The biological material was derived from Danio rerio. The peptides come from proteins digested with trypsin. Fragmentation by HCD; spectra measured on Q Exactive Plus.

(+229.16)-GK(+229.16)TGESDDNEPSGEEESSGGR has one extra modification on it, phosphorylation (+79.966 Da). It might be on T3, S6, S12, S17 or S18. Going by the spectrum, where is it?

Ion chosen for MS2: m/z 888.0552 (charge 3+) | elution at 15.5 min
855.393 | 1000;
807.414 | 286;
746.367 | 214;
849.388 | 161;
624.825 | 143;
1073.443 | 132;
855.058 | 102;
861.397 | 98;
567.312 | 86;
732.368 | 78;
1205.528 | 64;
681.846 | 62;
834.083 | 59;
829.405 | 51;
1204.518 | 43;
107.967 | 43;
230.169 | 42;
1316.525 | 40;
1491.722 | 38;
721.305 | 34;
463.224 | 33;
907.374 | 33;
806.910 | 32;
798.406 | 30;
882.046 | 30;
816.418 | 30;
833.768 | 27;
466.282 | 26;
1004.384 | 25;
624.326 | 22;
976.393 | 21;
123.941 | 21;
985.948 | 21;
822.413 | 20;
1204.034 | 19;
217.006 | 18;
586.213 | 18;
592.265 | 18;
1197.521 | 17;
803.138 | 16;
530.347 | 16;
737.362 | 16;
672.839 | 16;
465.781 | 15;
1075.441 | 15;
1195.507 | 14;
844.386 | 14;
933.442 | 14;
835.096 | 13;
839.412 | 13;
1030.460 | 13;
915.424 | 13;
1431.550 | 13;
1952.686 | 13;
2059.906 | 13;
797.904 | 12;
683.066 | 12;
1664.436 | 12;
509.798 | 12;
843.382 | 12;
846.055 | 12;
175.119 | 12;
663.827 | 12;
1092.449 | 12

S12 accounts for y5+ at 463.224, y7+ at 721.305 and y9+ at 907.374, which S17 cannot do. With the modification on S12 there is a fit to b7++ at 567.312, b8++ at 624.825 and b10++ at 746.367; with it on S6 there is not. The fragment evidence, y5+ at 463.224, y7+ at 721.305 and y9+ at 907.374, agrees with S12 but not with S18. The modified residue is S12: (+229.16)-GK(+229.16)TGESDDNEPS(+79.97)GEEESSGGR.

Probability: 99%
Assigned peaks: 175.119 is y1+, 463.224 is y5+, 592.265 is y6+, 721.305 is y7+, 907.374 is y9+, 586.213 is y11++, 466.282 is b5++, 509.798 is b6++, 567.312 is b7++, 624.825 is b8++, 681.846 is b9++, 1491.722 is b10+, 746.367 is b10++, 976.393 is y10-H3PO4+, 1073.443 is y11-H3PO4+, 1316.525 is y13-H3PO4+, 1431.550 is y14-H3PO4+, 672.839 is b9-H2O++, 737.362 is b10-H2O++, 829.405 is b12-H3PO4++, 855.393 is precursor-H3PO4+++, 882.046 is precursor-H2O+++, 230.169 is intact tag